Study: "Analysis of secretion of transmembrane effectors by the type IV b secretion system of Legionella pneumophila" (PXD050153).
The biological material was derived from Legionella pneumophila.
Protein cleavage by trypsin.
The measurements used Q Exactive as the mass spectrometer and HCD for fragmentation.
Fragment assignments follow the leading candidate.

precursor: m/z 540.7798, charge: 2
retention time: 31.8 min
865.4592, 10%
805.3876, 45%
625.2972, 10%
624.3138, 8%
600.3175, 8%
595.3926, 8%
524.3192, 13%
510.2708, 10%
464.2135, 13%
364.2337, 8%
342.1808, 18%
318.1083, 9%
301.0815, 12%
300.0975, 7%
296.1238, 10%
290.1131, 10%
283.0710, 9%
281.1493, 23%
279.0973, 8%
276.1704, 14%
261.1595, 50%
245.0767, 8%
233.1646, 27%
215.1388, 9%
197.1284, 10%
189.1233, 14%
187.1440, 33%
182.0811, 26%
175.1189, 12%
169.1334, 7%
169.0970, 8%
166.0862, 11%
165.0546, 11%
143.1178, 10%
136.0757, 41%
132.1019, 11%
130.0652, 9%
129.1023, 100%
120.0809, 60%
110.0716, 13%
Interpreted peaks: y1 +Y (182.08); y2 +N (296.12); y4 +PA (464.21); y7 +PPF (805.39); b2 +FK (276.17); y2-NH3 (279.10); b5-NH3 (600.32); internal PPF (342.18); internal PPFPA (510.27); internal PPFPAN (624.31); F immonium (120.08); Y immonium (136.08)
Peptide candidates:
1. FKPPFPANY 98%
Theoretical neutral mass: 1079.5440 Da; Precursor mass error: +1.0 ppm; Explained intensity: 36%; Measured neutral mass: 1079.545 Da